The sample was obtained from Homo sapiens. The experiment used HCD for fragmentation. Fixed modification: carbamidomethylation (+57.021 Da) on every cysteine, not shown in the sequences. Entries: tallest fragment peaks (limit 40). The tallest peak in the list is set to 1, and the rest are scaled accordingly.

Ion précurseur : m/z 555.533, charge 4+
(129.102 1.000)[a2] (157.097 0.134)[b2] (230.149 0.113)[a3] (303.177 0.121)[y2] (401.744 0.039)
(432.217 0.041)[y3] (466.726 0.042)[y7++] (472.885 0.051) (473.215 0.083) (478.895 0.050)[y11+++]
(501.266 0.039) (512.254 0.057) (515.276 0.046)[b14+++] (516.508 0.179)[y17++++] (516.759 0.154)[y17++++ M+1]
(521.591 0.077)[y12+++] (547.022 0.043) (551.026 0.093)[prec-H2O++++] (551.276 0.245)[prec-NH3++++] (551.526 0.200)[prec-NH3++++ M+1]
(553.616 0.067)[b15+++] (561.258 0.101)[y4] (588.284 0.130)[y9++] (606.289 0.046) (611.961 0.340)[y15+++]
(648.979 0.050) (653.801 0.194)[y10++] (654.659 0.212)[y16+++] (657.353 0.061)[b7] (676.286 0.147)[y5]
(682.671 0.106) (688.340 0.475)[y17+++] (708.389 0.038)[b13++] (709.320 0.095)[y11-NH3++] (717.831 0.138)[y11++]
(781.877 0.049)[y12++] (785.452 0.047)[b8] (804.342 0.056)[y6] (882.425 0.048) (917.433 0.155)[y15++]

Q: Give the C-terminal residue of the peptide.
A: It is arginine (R).

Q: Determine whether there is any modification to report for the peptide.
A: No reportable modification.

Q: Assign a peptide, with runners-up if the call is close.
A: GVTKAAEKQMKDKQDEEQR
Probability: 99%
Other candidates: -